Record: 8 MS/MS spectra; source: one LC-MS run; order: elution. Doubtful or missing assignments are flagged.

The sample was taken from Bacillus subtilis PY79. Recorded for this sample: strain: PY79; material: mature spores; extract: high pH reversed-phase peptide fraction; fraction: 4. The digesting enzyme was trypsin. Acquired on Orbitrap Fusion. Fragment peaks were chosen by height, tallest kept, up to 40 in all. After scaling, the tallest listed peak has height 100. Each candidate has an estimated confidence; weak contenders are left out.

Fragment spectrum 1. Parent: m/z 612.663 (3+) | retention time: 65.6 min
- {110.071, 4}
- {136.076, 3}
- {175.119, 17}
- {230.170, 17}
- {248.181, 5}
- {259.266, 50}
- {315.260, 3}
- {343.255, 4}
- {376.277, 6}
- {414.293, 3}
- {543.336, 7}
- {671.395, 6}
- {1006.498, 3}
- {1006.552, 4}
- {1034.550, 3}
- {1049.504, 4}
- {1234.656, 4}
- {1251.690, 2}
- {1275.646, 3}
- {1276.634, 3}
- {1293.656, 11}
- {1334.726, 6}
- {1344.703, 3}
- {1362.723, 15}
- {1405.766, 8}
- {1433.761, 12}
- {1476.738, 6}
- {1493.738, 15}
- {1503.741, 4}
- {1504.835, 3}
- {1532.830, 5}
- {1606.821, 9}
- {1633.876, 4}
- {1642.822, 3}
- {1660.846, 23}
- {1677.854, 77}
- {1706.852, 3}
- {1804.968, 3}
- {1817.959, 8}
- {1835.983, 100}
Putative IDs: unassigned

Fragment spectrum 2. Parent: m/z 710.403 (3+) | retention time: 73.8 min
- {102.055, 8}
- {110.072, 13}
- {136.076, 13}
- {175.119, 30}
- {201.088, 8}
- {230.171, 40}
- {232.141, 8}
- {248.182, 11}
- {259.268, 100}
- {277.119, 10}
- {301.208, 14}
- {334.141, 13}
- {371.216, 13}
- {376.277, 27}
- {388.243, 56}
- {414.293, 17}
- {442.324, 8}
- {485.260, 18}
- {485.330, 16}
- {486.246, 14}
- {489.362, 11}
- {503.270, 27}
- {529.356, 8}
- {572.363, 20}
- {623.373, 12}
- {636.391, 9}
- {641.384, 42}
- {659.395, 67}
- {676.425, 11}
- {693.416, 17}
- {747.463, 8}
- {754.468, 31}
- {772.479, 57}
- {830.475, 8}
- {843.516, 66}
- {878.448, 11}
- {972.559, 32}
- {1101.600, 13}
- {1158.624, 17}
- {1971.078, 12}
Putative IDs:
* (tmt)-AIASSLAEEGAAVIIN(deam)GRR with an M+1 precursor - 0.90
Chemical formula: C88[13C]4H159N26[15N]O30
Annotated peaks:
- {102.055, 8} "imm E"
- {110.072, 13} "n/a"
- {136.076, 13} "n/a"
- {175.119, 30} "y1"
- {201.088, 8} "internal AE"
- {230.171, 40} "intact tag"
- {232.141, 8} "n/a"
- {248.182, 11} "n/a"
- {259.268, 100} "n/a"
- {277.119, 10} "n/a"
- {301.208, 14} "b1"
- {334.141, 13} "n/a"
- {371.216, 13} "y3-NH3"
- {376.277, 27} "n/a"
- {388.243, 56} "y3"
- {414.293, 17} "b2"
- {442.324, 8} "n/a"
- {485.260, 18} "y4-H2O"
- {485.330, 16} "b3"
- {486.246, 14} "y4-NH3"
- {489.362, 11} "n/a"
- {503.270, 27} "y4"
- {529.356, 8} "n/a"
- {572.363, 20} "b4"
- {623.373, 12} "n/a"
- {636.391, 9} "n/a"
- {641.384, 42} "b5-H2O"
- {659.395, 67} "b5"
- {676.425, 11} "n/a"
- {693.416, 17} "n/a"
- {747.463, 8} "n/a"
- {754.468, 31} "b6-H2O"
- {772.479, 57} "b6"
- {830.475, 8} "n/a"
- {843.516, 66} "b7"
- {878.448, 11} "n/a"
- {972.559, 32} "b8"
- {1101.600, 13} "b9"
- {1158.624, 17} "b10"
- {1971.078, 12} "n/a"

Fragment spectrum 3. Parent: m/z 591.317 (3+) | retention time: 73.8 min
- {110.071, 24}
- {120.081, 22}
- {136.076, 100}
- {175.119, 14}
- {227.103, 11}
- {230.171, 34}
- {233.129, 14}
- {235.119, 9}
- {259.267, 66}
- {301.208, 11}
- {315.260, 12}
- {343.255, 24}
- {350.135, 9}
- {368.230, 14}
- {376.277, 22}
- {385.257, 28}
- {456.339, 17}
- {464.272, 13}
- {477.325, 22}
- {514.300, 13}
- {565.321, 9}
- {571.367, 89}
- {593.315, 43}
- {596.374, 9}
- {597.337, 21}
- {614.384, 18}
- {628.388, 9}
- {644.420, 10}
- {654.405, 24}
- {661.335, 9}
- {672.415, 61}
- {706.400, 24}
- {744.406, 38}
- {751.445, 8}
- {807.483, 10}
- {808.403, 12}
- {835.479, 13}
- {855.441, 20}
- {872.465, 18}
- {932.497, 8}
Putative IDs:
* (tmt)-LIDTYQFM(ox)EPLR with an M+1 precursor - 0.99
Chemical formula: C78[13C]4H128N17[15N]O23S
Annotated peaks:
- {110.071, 24} "n/a"
- {120.081, 22} "imm F"
- {136.076, 100} "imm Y"
- {175.119, 14} "y1"
- {227.103, 11} "internal EP"
- {230.171, 34} "intact tag"
- {233.129, 14} "n/a"
- {235.119, 9} "n/a"
- {259.267, 66} "n/a"
- {301.208, 11} "n/a"
- {315.260, 12} "a1"
- {343.255, 24} "b1"
- {350.135, 9} "n/a"
- {368.230, 14} "y3-NH3"
- {376.277, 22} "n/a"
- {385.257, 28} "y3"
- {456.339, 17} "b2"
- {464.272, 13} "n/a"
- {477.325, 22} "n/a"
- {514.300, 13} "y4"
- {565.321, 9} "n/a"
- {571.367, 89} "b3"
- {593.315, 43} "n/a"
- {596.374, 9} "n/a"
- {597.337, 21} "y5-CH4SO"
- {614.384, 18} "n/a"
- {628.388, 9} "n/a"
- {644.420, 10} "a4"
- {654.405, 24} "b4-H2O"
- {661.335, 9} "y5"
- {672.415, 61} "b4"
- {706.400, 24} "n/a"
- {744.406, 38} "y6-CH4SO"
- {751.445, 8} "n/a"
- {807.483, 10} "a5"
- {808.403, 12} "y6"
- {835.479, 13} "b5"
- {855.441, 20} "n/a"
- {872.465, 18} "y7-CH4SO"
- {932.497, 8} "n/a"

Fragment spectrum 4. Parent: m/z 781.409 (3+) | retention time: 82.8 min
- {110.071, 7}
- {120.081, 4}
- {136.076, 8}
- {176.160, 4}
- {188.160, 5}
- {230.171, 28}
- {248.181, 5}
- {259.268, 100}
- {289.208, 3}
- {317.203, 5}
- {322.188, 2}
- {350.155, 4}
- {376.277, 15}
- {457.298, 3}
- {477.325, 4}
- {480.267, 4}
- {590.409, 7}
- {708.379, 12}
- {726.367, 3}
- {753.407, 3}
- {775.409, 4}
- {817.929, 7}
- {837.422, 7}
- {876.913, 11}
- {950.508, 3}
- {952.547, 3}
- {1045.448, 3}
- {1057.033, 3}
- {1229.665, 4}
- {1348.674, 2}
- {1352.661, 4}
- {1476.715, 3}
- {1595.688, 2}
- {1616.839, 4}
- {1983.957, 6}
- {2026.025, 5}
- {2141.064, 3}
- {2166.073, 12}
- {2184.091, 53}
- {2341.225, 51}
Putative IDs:
* (tmt)-SYLDELYGTSVSADLTK(tmt) + a sodium ion in place of a proton (+21.982 Da) (site open) - 0.90
Annotated peaks:
- {110.071, 7} "n/a"
- {120.081, 4} "n/a"
- {136.076, 8} "imm Y"
- {176.160, 4} "n/a"
- {188.160, 5} "n/a"
- {230.171, 28} "intact tag"
- {248.181, 5} "n/a"
- {259.268, 100} "n/a"
- {289.208, 3} "a1"
- {317.203, 5} "b1"
- {322.188, 2} "n/a"
- {350.155, 4} "n/a"
- {376.277, 15} "y1"
- {457.298, 3} "n/a"
- {477.325, 4} "y2"
- {480.267, 4} "b2"
- {590.409, 7} "y3"
- {708.379, 12} "b4"
- {726.367, 3} "n/a"
- {753.407, 3} "y12^2"
- {775.409, 4} "precursor-H2O^3"
- {817.929, 7} "y13^2"
- {837.422, 7} "b5"
- {876.913, 11} "n/a"
- {950.508, 3} "b6"
- {952.547, 3} "n/a"
- {1045.448, 3} "n/a"
- {1057.033, 3} "n/a"
- {1229.665, 4} "y10"
- {1348.674, 2} "n/a"
- {1352.661, 4} "n/a"
- {1476.715, 3} "n/a"
- {1595.688, 2} "n/a"
- {1616.839, 4} "y13-H2O"
- {1983.957, 6} "n/a"
- {2026.025, 5} "y16"
- {2141.064, 3} "n/a"
- {2166.073, 12} "n/a"
- {2184.091, 53} "n/a"
- {2341.225, 51} "n/a"

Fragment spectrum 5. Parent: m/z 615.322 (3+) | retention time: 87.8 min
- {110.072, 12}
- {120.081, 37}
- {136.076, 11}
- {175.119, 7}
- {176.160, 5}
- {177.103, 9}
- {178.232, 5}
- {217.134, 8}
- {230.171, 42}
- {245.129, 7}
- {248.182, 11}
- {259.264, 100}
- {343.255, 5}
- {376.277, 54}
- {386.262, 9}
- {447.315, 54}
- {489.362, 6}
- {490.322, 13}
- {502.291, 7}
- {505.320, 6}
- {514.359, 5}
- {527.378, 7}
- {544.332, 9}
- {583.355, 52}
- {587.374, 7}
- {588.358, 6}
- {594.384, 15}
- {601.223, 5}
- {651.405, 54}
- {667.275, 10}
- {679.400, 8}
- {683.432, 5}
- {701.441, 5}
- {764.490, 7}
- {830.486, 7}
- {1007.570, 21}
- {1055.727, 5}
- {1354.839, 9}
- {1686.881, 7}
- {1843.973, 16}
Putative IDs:
* ADNPFYSGDLLGFAK(tmt) - 0.90
Chemical formula: C83[13C]4H127N18[15N]O25
Annotated peaks:
- {110.072, 12} "n/a"
- {120.081, 37} "imm F"
- {136.076, 11} "imm Y"
- {175.119, 7} "n/a"
- {176.160, 5} "n/a"
- {177.103, 9} "n/a"
- {178.232, 5} "n/a"
- {217.134, 8} "n/a"
- {230.171, 42} "intact tag"
- {245.129, 7} "n/a"
- {248.182, 11} "n/a"
- {259.264, 100} "n/a"
- {343.255, 5} "n/a"
- {376.277, 54} "y1"
- {386.262, 9} "n/a"
- {447.315, 54} "y2"
- {489.362, 6} "n/a"
- {490.322, 13} "n/a"
- {502.291, 7} "n/a"
- {505.320, 6} "n/a"
- {514.359, 5} "n/a"
- {527.378, 7} "n/a"
- {544.332, 9} "n/a"
- {583.355, 52} "n/a"
- {587.374, 7} "n/a"
- {588.358, 6} "n/a"
- {594.384, 15} "y3"
- {601.223, 5} "n/a"
- {651.405, 54} "y4"
- {667.275, 10} "internal PFYSGD"
- {679.400, 8} "n/a"
- {683.432, 5} "n/a"
- {701.441, 5} "n/a"
- {764.490, 7} "y5"
- {830.486, 7} "n/a"
- {1007.570, 21} "n/a"
- {1055.727, 5} "n/a"
- {1354.839, 9} "n/a"
- {1686.881, 7} "n/a"
- {1843.973, 16} "n/a"

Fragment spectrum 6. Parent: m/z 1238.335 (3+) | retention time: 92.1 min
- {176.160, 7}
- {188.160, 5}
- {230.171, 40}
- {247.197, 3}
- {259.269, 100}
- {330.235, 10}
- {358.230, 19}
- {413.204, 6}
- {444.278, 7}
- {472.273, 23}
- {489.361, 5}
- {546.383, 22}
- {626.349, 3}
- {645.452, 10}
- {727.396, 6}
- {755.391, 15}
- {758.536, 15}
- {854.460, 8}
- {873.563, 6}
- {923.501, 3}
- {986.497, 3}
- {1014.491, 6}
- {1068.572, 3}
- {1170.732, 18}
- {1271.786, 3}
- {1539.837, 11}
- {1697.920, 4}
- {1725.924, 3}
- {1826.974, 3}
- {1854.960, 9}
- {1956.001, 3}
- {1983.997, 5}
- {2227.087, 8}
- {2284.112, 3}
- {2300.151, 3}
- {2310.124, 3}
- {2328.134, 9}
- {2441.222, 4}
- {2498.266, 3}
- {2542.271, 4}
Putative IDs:
* (tmt)-QNPGEVC(cam)PAK(tmt)WEEGGETLTPSLDLVGK(tmt)I with an M+1 precursor - 0.99
Chemical formula: C156[13C]12H270N37[15N]3O51S
Annotated peaks:
- {176.160, 7} "n/a"
- {188.160, 5} "n/a"
- {230.171, 40} "intact tag"
- {247.197, 3} "n/a"
- {259.269, 100} "n/a"
- {330.235, 10} "a1"
- {358.230, 19} "b1"
- {413.204, 6} "internal PSLD"
- {444.278, 7} "a2"
- {472.273, 23} "b2"
- {489.361, 5} "y2"
- {546.383, 22} "y3"
- {626.349, 3} "b4"
- {645.452, 10} "y4"
- {727.396, 6} "a5"
- {755.391, 15} "b5"
- {758.536, 15} "y5"
- {854.460, 8} "b6"
- {873.563, 6} "y6"
- {923.501, 3} "n/a"
- {986.497, 3} "a7"
- {1014.491, 6} "b7"
- {1068.572, 3} "n/a"
- {1170.732, 18} "y9"
- {1271.786, 3} "y10"
- {1539.837, 11} "b10"
- {1697.920, 4} "a11"
- {1725.924, 3} "b11"
- {1826.974, 3} "a12"
- {1854.960, 9} "b12"
- {1956.001, 3} "a13"
- {1983.997, 5} "b13"
- {2227.087, 8} "b16"
- {2284.112, 3} "n/a"
- {2300.151, 3} "a17"
- {2310.124, 3} "b17-H2O"
- {2328.134, 9} "b17"
- {2441.222, 4} "b18"
- {2498.266, 3} "n/a"
- {2542.271, 4} "b19"

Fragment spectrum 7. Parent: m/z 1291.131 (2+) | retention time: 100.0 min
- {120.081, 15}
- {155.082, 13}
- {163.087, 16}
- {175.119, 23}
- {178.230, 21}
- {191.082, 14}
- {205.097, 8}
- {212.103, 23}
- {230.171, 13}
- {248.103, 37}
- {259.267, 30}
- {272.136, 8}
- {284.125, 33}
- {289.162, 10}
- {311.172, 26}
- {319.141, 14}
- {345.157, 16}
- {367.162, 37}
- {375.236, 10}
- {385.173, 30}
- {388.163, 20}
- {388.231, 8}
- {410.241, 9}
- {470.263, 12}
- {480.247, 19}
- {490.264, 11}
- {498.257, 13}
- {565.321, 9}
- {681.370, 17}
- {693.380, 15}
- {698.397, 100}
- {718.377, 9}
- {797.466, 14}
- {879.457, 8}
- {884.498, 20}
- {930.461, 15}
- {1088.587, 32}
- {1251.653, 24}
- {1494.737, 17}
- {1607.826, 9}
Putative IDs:
* (tmt)-ATYQWLIDISDDPDLN(deam)DSLR with an M+1 precursor - 0.75
Annotated peaks:
- {120.081, 15} "n/a"
- {155.082, 13} "n/a"
- {163.087, 16} "n/a"
- {175.119, 23} "y1"
- {178.230, 21} "n/a"
- {191.082, 14} "n/a"
- {205.097, 8} "n/a"
- {212.103, 23} "n/a"
- {230.171, 13} "intact tag"
- {248.103, 37} "n/a"
- {259.267, 30} "n/a"
- {272.136, 8} "n/a"
- {284.125, 33} "n/a"
- {289.162, 10} "n/a"
- {311.172, 26} "n/a"
- {319.141, 14} "n/a"
- {345.157, 16} "n/a"
- {367.162, 37} "n/a"
- {375.236, 10} "y3"
- {385.173, 30} "n/a"
- {388.163, 20} "n/a"
- {388.231, 8} "n/a"
- {410.241, 9} "n/a"
- {470.263, 12} "n/a"
- {480.247, 19} "n/a"
- {490.264, 11} "y4"
- {498.257, 13} "n/a"
- {565.321, 9} "b3"
- {681.370, 17} "n/a"
- {693.380, 15} "b4"
- {698.397, 100} "n/a"
- {718.377, 9} "y6"
- {797.466, 14} "n/a"
- {879.457, 8} "b5"
- {884.498, 20} "n/a"
- {930.461, 15} "y8"
- {1088.587, 32} "n/a"
- {1251.653, 24} "n/a"
- {1494.737, 17} "n/a"
- {1607.826, 9} "n/a"

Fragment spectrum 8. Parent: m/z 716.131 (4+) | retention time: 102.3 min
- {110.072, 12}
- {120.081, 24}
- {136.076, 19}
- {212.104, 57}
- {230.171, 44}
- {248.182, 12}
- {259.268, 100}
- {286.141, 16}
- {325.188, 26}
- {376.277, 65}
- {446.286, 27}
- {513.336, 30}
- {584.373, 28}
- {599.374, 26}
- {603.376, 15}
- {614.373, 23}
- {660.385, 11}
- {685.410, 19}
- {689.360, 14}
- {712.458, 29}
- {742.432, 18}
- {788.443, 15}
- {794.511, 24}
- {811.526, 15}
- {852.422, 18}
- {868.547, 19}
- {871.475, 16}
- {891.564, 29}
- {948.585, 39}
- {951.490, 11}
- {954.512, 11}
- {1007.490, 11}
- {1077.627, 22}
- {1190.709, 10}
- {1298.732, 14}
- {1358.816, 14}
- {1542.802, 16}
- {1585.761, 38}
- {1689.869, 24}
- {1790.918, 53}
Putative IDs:
* (tmt)-LAAEAGETVTFEDVLFVGGDNVK(tmt) with a sodium ion in place of a proton (+21.982 Da) (unlocalised) - 0.40
Annotated peaks:
- {110.072, 12} "n/a"
- {120.081, 24} "imm F"
- {136.076, 19} "n/a"
- {212.104, 57} "n/a"
- {230.171, 44} "intact tag"
- {248.182, 12} "n/a"
- {259.268, 100} "n/a"
- {286.141, 16} "n/a"
- {325.188, 26} "n/a"
- {376.277, 65} "y1"
- {446.286, 27} "n/a"
- {513.336, 30} "n/a"
- {584.373, 28} "n/a"
- {599.374, 26} "n/a"
- {603.376, 15} "n/a"
- {614.373, 23} "b4"
- {660.385, 11} "n/a"
- {685.410, 19} "b5"
- {689.360, 14} "n/a"
- {712.458, 29} "n/a"
- {742.432, 18} "b6"
- {788.443, 15} "n/a"
- {794.511, 24} "n/a"
- {811.526, 15} "n/a"
- {852.422, 18} "n/a"
- {868.547, 19} "n/a"
- {871.475, 16} "b7"
- {891.564, 29} "n/a"
- {948.585, 39} "n/a"
- {951.490, 11} "n/a"
- {954.512, 11} "b8-H2O"
- {1007.490, 11} "n/a"
- {1077.627, 22} "n/a"
- {1190.709, 10} "n/a"
- {1298.732, 14} "n/a"
- {1358.816, 14} "n/a"
- {1542.802, 16} "y12"
- {1585.761, 38} "b13"
- {1689.869, 24} "y13"
- {1790.918, 53} "y14"